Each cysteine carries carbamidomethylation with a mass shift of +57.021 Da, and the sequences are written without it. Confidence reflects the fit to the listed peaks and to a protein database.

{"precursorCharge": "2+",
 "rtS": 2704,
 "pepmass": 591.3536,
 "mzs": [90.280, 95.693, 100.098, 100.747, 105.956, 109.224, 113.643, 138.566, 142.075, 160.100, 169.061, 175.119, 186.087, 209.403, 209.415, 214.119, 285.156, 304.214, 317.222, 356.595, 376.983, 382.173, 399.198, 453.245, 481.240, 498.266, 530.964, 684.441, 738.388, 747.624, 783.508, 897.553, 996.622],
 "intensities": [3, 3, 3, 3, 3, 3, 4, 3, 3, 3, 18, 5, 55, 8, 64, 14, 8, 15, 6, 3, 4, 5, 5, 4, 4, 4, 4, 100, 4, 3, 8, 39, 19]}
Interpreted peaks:
- 175.12: y1 +R
- 684.44: y6
- 783.51: y7 +V
- 897.55: y8 +N
- 996.62: y9 +V
- 186.09: b2 +GQ
- 285.16: b3 +V
- 399.20: b4 +N
- 498.27: b5 +V
- 169.06: b2-NH3
- 382.17: b4-NH3
- 481.24: b5-NH3
- 214.12: internal-VN
Putative peptide: GQVNVPSLVLR [0.99]
PTMs: none | Molecular formula: C52H92N16O15 | Monoisotopic mass: 1180.6928 Da | Bond coverage: 5 of 10 | Precursor neutral mass: 1180.693 Da | Residues whose order the peaks leave open: G1-Q2, P6-L10

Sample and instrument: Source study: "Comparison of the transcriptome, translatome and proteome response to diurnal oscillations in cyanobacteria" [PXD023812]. This sample is of Synechocystis sp. PCC 6803 substr. GT-I origin. The study asks why oscillating transcription under day-night cycles does not translate into oscillating protein levels in cyanobacteria. Synechocystis sp. PCC 6803 was grown in a turbidostat photobioreactor under an artificial sinusoidal day-night light regime and sampled at five diurnal time points in duplicate. The runs are the shotgun proteomics layer of a transcriptome, translatome and proteome comparison. Experimental condition: strain: PCC 6803 substrain GT-I; material: cells; medium: BG-11; setting: turbidostat photobioreactor, artificial day-night light regime, 7% CO2. Digested with trypsin. Acquisition: HCD on Q Exactive HF.